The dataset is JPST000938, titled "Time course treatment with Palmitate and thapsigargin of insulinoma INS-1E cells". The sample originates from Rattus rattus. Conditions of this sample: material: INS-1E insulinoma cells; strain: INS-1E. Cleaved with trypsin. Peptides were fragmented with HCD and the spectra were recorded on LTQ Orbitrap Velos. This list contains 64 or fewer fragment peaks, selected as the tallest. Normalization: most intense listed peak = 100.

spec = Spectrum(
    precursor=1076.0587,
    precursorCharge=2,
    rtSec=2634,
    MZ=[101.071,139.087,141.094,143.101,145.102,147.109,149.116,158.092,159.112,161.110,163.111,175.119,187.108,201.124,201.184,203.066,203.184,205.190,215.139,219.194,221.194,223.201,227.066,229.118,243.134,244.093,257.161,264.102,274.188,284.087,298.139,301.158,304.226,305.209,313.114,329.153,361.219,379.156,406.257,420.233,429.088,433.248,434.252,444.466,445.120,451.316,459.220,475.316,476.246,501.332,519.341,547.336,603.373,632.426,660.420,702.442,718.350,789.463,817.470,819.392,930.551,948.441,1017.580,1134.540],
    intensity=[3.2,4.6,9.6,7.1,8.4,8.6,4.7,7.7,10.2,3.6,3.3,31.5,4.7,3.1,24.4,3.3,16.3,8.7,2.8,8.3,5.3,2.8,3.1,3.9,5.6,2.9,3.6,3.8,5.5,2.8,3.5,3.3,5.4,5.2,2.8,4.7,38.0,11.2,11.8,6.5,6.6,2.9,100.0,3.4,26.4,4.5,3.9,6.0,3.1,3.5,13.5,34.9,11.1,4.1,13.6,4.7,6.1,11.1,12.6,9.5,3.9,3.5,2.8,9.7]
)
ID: (itraq8)-ELLELDSVETGGQDSVR 99%
Elemental formula: C83[13C]7H151N24[15N]O35
Precursor mass error: +0.9 ppm
Share of listed intensity explained: 59%
Bond coverage: 12 of 16
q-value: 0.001
Protein: BAG cochaperone 4 (Bag4, A0ABZ3NN99)
Measured neutral mass: 2150.103 Da
Marked peaks:
| m/z | ion |
|---|---|
| 101.071 | imm(Q) |
| 158.092 | y1-NH3 |
| 159.112 | internal SV-CO |
| 175.119 | y1 |
| 187.108 | internal SV |
| 201.124 | internal LD-CO |
| 203.066 | internal DS |
| 215.139 | internal LE-CO |
| 229.118 | internal LD |
| 243.134 | internal LE |
| 244.093 | internal QD |
| 257.161 | y2-NH3 |
| 274.188 | y2 |
| 305.209 | tag ion |
| 361.219 | y3 |
| 406.257 | a1 |
| 434.252 | b1 |
| 459.220 | y4-NH3 |
| 476.246 | y4 |
| 519.341 | a2 |
| 547.336 | b2 |
| 632.426 | a3 |
| 660.420 | b3 |
| 718.350 | y7 |
| 789.463 | b4 |
| 819.392 | y8 |
| 948.441 | y9 |
| 1017.580 | b6 |
| 1134.540 | y11 |